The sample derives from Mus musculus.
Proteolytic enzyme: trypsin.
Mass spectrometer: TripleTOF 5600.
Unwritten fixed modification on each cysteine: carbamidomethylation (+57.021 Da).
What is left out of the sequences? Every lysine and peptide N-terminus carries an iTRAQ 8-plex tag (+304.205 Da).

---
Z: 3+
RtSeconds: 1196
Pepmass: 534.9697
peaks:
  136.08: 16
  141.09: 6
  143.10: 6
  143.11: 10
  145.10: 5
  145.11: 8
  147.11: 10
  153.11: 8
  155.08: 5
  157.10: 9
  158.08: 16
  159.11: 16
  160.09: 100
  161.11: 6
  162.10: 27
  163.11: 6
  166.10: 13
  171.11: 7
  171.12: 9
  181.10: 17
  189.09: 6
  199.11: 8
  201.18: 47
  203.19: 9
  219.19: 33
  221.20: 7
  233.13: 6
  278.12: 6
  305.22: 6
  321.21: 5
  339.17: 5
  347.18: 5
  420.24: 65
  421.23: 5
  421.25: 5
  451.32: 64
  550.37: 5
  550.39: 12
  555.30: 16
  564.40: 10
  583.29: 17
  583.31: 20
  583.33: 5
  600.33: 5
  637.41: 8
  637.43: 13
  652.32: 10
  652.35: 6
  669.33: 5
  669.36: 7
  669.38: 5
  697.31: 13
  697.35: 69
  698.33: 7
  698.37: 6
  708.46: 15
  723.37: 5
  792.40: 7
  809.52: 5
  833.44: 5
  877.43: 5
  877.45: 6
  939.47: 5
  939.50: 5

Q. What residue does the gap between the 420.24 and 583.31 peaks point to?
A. The gap amounts to 163.07; the matching residue is tyrosine (Y) at residue mass 163.06.

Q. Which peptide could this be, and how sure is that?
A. DYNPTASVK
Chance of being right: 99%

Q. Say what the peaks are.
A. imm. Y at 136.08 | b1 at 420.24 | y1 at 451.32 | y2 at 550.39 | a2 at 555.30 | b2 at 583.31 | y8-18(2+) at 583.33 | y3 at 637.41 | a3 at 669.36 | b3 at 697.35 | y4 at 708.46 | y5 at 809.52 | b5-18 at 877.43

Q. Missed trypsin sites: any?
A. None present.

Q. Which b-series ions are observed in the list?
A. b1, b2 and b3.